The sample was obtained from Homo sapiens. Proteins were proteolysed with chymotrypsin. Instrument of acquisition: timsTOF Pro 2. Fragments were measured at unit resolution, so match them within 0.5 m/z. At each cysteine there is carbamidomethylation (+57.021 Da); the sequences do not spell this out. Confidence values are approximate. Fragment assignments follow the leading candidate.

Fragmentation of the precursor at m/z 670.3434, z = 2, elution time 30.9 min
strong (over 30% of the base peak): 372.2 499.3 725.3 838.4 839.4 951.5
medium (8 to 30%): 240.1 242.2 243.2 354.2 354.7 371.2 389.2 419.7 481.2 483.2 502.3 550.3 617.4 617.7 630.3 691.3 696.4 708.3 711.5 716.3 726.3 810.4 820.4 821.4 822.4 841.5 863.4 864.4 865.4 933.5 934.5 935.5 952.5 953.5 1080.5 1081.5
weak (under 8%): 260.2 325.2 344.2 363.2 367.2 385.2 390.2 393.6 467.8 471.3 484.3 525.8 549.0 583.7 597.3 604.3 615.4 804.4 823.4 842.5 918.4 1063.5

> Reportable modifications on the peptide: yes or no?
Modifications to report: none.

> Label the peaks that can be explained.
260.2 is y2+ +QL, 389.2 is y3+ +E, 502.3 is y4+ +I, 615.4 is y5+ +L, 841.5 is y7+ +PE, 385.2 is b3+ +QQQ, 499.3 is b4+ +N, 725.3 is b6+ +PE, 838.4 is b7+ +L, 951.5 is b8+ +I, 1080.5 is b9+ +E, 242.2 is y2-H2O+, 243.2 is y2-NH3+, 371.2 is y3-H2O+, 372.2 is y3-NH3+, 597.3 is y5-H2O+, 240.1 is b2-NH3+, 367.2 is b3-H2O+, 481.2 is b4-H2O+, 708.3 is b6-NH3+, 820.4 is b7-H2O+, 821.4 is b7-NH3+, 933.5 is b8-H2O+, 934.5 is b8-NH3+, 1063.5 is b9-NH3+, 471.3 is a4+, 810.4 is a7+, 390.2 is y3+ iso1, 726.3 is b6+ iso1, 822.4 is b7-NH3+ iso1, 839.4 is b7+ iso1, 842.5 is y7+ iso1, 952.5 is b8+ iso1

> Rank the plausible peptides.
QQQNPELIEQL (confidence 99%)